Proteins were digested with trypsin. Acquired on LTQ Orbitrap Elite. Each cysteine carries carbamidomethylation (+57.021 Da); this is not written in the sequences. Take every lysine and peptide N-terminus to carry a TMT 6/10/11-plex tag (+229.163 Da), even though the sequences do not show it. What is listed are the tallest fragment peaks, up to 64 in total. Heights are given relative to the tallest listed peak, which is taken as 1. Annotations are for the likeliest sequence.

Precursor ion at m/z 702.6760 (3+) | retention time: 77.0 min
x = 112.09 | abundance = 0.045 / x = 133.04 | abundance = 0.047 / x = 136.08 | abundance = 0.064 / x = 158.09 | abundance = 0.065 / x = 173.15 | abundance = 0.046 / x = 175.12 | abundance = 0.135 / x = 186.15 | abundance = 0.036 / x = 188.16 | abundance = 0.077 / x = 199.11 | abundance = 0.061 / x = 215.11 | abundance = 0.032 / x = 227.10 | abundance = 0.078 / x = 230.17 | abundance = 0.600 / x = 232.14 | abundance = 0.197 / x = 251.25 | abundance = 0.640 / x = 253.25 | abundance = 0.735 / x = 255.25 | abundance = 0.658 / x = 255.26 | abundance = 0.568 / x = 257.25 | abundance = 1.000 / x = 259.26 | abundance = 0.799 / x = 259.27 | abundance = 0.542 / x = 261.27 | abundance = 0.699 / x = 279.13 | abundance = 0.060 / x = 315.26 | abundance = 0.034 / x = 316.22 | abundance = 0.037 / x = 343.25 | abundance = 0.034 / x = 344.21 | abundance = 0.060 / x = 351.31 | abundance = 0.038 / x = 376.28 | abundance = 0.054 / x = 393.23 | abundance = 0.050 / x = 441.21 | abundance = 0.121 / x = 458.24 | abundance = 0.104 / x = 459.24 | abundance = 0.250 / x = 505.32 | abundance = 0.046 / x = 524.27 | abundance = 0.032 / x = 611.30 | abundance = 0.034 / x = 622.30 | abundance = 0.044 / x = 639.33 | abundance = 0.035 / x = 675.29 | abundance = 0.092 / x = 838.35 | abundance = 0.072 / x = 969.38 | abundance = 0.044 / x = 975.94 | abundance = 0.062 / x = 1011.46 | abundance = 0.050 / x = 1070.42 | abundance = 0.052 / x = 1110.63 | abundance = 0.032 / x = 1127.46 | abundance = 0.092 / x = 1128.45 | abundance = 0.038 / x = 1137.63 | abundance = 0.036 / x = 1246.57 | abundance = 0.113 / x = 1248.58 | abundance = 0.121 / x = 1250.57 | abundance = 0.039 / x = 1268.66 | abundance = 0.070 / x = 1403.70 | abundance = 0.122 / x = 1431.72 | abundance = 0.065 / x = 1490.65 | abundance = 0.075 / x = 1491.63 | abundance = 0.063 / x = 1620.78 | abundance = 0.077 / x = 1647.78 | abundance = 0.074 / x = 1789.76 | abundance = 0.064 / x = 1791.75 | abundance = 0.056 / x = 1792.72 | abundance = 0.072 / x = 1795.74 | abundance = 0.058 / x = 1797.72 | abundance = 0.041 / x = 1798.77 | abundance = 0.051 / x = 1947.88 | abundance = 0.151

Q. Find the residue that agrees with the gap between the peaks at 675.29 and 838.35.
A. The spacing of 163.06 matches tyrosine (Y), whose residue mass is 163.06.

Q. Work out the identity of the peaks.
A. 175.12 is y1 | 232.14 is y2 | 458.24 is y4 | 675.29 is y6 | 838.35 is y7 | 1127.46 is y10 | 1647.78 is y12 | 344.21 is b1 | 459.24 is b2 | 622.30 is b3 | 1137.63 is b6 | 1268.66 is b7 | 158.09 is y1-NH3 | 215.11 is y2-NH3 | 441.21 is y4-NH3 | 316.22 is a1 | 112.09 is imm. R-NH3 | 133.04 is imm. C(cam) | 136.08 is imm. Y | 230.17 is cleaved tag

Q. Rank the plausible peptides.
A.
1. NDYKGTMYGCPEGR (99%)

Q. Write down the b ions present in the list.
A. b1, b2, b3, b6 and b7.

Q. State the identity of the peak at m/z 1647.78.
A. m/z 1647.78 is y12: the last 12 residues (YKGTMYGCPEGR), charge 1+.

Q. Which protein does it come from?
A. Uncharacterized protein (MGAL_10B015329, A0A8B6FEK6), residues 146 to 159.